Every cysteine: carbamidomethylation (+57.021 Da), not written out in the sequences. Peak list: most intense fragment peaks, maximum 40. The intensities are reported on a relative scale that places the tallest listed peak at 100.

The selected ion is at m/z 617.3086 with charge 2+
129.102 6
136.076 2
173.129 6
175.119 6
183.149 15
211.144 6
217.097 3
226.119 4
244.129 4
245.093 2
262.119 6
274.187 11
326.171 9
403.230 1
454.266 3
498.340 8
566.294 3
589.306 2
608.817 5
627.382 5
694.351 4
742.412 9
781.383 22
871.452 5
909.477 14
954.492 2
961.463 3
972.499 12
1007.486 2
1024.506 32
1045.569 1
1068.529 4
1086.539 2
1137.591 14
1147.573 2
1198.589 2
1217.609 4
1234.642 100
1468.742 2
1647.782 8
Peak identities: y1 +R (175.119); y4 +PLL (498.340); y5 +E (627.382); y6 +D (742.412); y7 +E (871.452); y8 +T (972.499); y9 +N (1086.539); b2 +FN (262.119); y8-H2O (954.492); y9-H2O (1068.529); b2-NH3 (245.093)
Best match: FNTEDEPLLR
ID confidence: 0.99
Competing matches: n/a
Modifications: none
Explained intensity: 17%
Bonds covered: 7 of 9
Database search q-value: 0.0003
Neutral mass: 1232.603 Da
Order taken from the database: P7-L9

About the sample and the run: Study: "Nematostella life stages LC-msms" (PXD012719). In terms of species, the sample is from Nematostella vectensis. Digestion of the proteins employed trypsin. Acquired on Q Exactive. Multiply charged fragments may be listed at their singly charged m/z, since the data were charge-deconvoluted.